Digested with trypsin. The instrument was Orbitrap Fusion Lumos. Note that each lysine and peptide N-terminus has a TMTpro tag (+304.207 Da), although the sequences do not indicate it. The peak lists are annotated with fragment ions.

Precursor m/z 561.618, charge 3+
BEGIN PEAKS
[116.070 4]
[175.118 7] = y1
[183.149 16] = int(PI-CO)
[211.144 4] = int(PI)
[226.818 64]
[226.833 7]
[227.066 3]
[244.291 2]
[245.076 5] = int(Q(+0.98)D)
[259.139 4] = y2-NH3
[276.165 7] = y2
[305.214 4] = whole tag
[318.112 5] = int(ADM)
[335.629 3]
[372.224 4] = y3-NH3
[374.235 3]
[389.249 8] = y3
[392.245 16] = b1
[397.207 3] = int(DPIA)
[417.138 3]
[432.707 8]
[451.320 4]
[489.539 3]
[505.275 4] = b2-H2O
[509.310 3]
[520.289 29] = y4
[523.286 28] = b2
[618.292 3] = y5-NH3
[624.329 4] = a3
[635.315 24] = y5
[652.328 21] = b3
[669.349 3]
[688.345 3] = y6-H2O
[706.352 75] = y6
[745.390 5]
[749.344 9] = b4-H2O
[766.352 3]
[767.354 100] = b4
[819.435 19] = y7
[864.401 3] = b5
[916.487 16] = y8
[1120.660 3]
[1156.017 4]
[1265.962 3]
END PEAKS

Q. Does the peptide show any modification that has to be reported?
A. Yes; deamidation on Q3.

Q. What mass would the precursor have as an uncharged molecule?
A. 1681.832 Da, i.e. (m/z − 1.00728) × 3.

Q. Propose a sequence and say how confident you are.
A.
* SMQ(+0.98)DPIADMLTR: 99%

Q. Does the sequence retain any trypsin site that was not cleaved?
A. No missed cleavages.